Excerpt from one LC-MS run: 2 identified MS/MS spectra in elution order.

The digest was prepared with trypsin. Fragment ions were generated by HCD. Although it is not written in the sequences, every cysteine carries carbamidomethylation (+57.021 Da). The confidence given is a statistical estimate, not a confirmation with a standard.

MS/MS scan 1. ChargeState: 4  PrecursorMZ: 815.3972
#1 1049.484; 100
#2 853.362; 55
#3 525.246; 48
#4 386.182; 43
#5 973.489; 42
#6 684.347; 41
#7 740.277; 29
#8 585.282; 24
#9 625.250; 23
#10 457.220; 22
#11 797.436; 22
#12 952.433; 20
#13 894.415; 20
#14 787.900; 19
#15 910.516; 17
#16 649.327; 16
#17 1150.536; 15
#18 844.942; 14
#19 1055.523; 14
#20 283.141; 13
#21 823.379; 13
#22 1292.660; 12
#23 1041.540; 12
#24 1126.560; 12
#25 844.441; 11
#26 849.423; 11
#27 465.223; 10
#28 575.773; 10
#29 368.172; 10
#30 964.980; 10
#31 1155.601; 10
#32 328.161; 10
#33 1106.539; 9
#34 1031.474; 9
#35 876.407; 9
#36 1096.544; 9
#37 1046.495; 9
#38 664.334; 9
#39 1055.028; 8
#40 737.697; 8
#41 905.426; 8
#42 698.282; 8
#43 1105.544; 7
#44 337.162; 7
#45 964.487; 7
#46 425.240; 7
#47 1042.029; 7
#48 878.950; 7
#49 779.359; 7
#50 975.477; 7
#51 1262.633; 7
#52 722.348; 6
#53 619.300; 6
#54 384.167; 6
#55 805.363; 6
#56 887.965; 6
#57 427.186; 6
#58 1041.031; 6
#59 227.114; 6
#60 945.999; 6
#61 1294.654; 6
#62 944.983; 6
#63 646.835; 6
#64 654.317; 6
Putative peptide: TFHAQVIIMNHPGQISNGYTPVLDCHTAH
Estimated confidence: 99%
Chemical formula: C143H216N42O42S2
Intensity explained: 79%
Fragment assignments:
#1 1049.484; 100 = y9
#2 853.362; 55 = y7
#3 525.246; 48 = y9++
#4 386.182; 43 = b3
#5 973.489; 42 = b18++
#6 684.347; 41 = b6
#7 740.277; 29 = y6
#8 585.282; 24 = b5
#9 625.250; 23 = y5
#10 457.220; 22 = b4
#11 797.436; 22 = b7
#12 952.433; 20 = y8
#13 894.415; 20 = unassigned
#14 787.900; 19 = b14++
#15 910.516; 17 = b8
#16 649.327; 16 = b18+++
#17 1150.536; 15 = y10
#18 844.942; 14 = b15++ iso1
#19 1055.523; 14 = b19++ iso1
#20 283.141; 13 = int. PGQ
#21 823.379; 13 = unassigned
#22 1292.660; 12 = b11
#23 1041.540; 12 = unassigned
#24 1126.560; 12 = unassigned
#25 844.441; 11 = b15++
#26 849.423; 11 = unassigned
#27 465.223; 10 = y4
#28 575.773; 10 = y10++
#29 368.172; 10 = b3-H2O
#30 964.980; 10 = b18-NH3++
#31 1155.601; 10 = b10
#32 328.161; 10 = y3
#33 1106.539; 9 = unassigned
#34 1031.474; 9 = y9-H2O
#35 876.407; 9 = unassigned
#36 1096.544; 9 = b20-H2O++
#37 1046.495; 9 = unassigned
#38 664.334; 9 = unassigned
#39 1055.028; 8 = b19++
#40 737.697; 8 = unassigned
#41 905.426; 8 = unassigned
#42 698.282; 8 = unassigned
#43 1105.544; 7 = b20++
#44 337.162; 7 = int. HAQ
#45 964.487; 7 = b18-H2O++
#46 425.240; 7 = int. PVLD
#47 1042.029; 7 = unassigned
#48 878.950; 7 = b16-H2O++
#49 779.359; 7 = unassigned
#50 975.477; 7 = unassigned
#51 1262.633; 7 = unassigned
#52 722.348; 6 = unassigned
#53 619.300; 6 = unassigned
#54 384.167; 6 = unassigned
#55 805.363; 6 = unassigned
#56 887.965; 6 = b16++
#57 427.186; 6 = y7++
#58 1041.031; 6 = unassigned
#59 227.114; 6 = y2
#60 945.999; 6 = unassigned
#61 1294.654; 6 = unassigned
#62 944.983; 6 = b17++
#63 646.835; 6 = b11++
#64 654.317; 6 = unassigned

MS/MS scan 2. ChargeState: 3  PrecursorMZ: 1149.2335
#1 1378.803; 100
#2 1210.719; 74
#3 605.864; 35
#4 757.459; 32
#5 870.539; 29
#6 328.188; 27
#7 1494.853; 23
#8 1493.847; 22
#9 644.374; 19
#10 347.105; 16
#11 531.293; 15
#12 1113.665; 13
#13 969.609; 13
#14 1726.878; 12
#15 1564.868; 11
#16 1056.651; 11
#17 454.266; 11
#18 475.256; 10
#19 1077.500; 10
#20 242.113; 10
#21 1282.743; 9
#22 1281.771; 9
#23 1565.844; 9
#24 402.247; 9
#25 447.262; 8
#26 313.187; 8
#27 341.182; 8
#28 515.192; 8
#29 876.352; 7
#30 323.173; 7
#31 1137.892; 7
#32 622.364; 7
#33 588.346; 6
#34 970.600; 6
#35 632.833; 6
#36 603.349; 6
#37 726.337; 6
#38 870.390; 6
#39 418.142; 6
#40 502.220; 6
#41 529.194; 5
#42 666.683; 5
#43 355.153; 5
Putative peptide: DVLFLDDCVGSEVEAACADPAPGSVILLENLR via the M+1 peak
Estimated confidence: 99%
Chemical formula: C148H238N38O52S2
Intensity explained: 82%
Fragment assignments:
#1 1378.803; 100 = y13
#2 1210.719; 74 = y11
#3 605.864; 35 = y11++
#4 757.459; 32 = y6
#5 870.539; 29 = y7
#6 328.188; 27 = b3
#7 1494.853; 23 = y14 iso1
#8 1493.847; 22 = y14
#9 644.374; 19 = y5
#10 347.105; 16 = int. CAD
#11 531.293; 15 = y4
#12 1113.665; 13 = y10
#13 969.609; 13 = y8
#14 1726.878; 12 = unassigned
#15 1564.868; 11 = y15
#16 1056.651; 11 = y9
#17 454.266; 11 = int. PGSVI
#18 475.256; 10 = b4
#19 1077.500; 10 = b9
#20 242.113; 10 = int. PGS
#21 1282.743; 9 = unassigned
#22 1281.771; 9 = y12
#23 1565.844; 9 = unassigned
#24 402.247; 9 = y3
#25 447.262; 8 = a4
#26 313.187; 8 = unassigned
#27 341.182; 8 = int. PGSV
#28 515.192; 8 = unassigned
#29 876.352; 7 = unassigned
#30 323.173; 7 = int. PAPG
#31 1137.892; 7 = unassigned
#32 622.364; 7 = unassigned
#33 588.346; 6 = b5
#34 970.600; 6 = unassigned
#35 632.833; 6 = unassigned
#36 603.349; 6 = unassigned
#37 726.337; 6 = unassigned
#38 870.390; 6 = unassigned
#39 418.142; 6 = int. ACAD
#40 502.220; 6 = unassigned
#41 529.194; 5 = unassigned
#42 666.683; 5 = unassigned
#43 355.153; 5 = unassigned